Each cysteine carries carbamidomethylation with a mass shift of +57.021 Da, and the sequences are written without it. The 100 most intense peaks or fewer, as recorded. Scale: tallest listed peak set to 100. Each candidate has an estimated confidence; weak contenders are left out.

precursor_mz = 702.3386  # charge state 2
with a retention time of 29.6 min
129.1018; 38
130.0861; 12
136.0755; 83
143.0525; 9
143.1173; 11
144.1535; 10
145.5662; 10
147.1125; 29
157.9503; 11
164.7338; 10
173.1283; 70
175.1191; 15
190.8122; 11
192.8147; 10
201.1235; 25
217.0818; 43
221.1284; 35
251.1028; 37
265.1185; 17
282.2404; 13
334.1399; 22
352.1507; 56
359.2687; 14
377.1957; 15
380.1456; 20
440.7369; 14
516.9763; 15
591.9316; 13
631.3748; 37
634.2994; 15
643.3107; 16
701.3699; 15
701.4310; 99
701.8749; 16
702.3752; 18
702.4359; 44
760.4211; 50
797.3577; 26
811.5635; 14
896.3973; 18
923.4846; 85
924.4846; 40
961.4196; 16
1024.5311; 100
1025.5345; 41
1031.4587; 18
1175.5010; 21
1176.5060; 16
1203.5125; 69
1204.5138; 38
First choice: TDYTYEGSQIVK
Confidence: 0.99
Mods: none
Elemental formula: C62H94N14O23
Calculated monoisotopic mass: 1402.6616 Da
Precursor error: +0.7 ppm
Share of listed intensity explained: 45%
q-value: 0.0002
Protein's organism: Flavobacterium johnsoniae
Precursor neutral mass: 1402.663 Da
Residues whose order the peaks leave open: T1-D2, G7-Q9, I10-V11
Peak identities:
y1: 147.1125
y3: 359.2687
y6: 631.3748
y7: 760.4211
y8: 923.4846
y9: 1024.5311
b2: 217.0818
b3: 380.1456
y1-H2O: 129.1018
y1-NH3: 130.0861
a3: 352.1507
int. YT: 265.1185
Imm-Y: 136.0755
y8 M+1: 924.4846
y9 M+1: 1025.5345
Further peaks fit a co-eluting peptide: TVGDAYYQEMAR (2+, m/z 702.32): y1 175.1191, b2 201.1235, y3 377.1957, y5 634.2994, y6 797.3577, y8 1031.4587, y10 1203.5125

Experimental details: organism=Flavobacterium johnsoniae UW101. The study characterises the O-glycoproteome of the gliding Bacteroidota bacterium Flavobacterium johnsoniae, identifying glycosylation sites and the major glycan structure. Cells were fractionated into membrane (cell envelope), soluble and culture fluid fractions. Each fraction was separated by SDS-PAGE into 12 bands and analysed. The sample: strain: UW101; extract: SDS-PAGE gel bands, trypsin digest. Cleavage enzyme: trypsin. Acquisition was done on Orbitrap Fusion Lumos.